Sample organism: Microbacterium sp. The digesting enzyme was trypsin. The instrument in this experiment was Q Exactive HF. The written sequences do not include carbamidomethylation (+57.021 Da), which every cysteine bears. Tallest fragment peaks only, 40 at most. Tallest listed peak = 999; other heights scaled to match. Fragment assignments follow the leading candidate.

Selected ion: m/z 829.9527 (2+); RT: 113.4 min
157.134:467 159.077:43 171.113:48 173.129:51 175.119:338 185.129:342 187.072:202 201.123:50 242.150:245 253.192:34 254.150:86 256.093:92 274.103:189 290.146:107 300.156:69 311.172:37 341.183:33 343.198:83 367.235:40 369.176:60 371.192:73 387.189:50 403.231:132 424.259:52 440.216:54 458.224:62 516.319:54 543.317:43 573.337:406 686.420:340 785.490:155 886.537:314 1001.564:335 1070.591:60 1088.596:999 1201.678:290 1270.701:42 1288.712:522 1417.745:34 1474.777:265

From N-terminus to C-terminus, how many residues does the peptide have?
Length: 16 residues.

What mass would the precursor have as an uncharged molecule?
1657.891 Da [(m/z − 1.00728) × 2].

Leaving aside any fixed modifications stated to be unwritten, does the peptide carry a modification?
No, none to report.

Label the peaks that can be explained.
175.119 is y1 +R | 290.146 is y2 +D | 403.231 is y3 +I | 516.319 is y4 +L | 573.337 is y5 +G | 686.420 is y6 +L | 785.490 is y7 +V | 886.537 is y8 +T | 1001.564 is y9 +D | 1088.596 is y10 +S | 1201.678 is y11 +L | 1288.712 is y12 +S | 1417.745 is y13 +E | 1474.777 is y14 +G | 185.129 is b2 +AL | 242.150 is b3 +G | 371.192 is b4 +E | 458.224 is b5 +S | 1070.591 is y10-H2O | 1270.701 is y12-H2O | 440.216 is b5-H2O | 157.134 is a2 | 343.198 is a4 | 159.077 is GE-CO internal | 171.113 is LG internal | 173.129 is SL-CO internal | 187.072 is GE internal | 201.123 is SL internal | 256.093 is GES-H2O internal | 274.103 is GES internal | 300.156 is LGE internal | 387.189 is LGES internal

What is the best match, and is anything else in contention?
1. ALGESLSDTVLGLIDR	firm, 99%

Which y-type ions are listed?
y1, y2, y3, y4, y5, y6, y7, y8, y9, y10, y11, y12, y13 and y14.

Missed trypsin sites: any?
Missed sites: 0.

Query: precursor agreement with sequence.
The theoretical value, m/z 829.9516, yields a relative error of +1.3 ppm.

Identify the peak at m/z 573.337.
The annotation at m/z 573.337 is y5, which stands for the last 5 residues (GLIDR), charge 1+.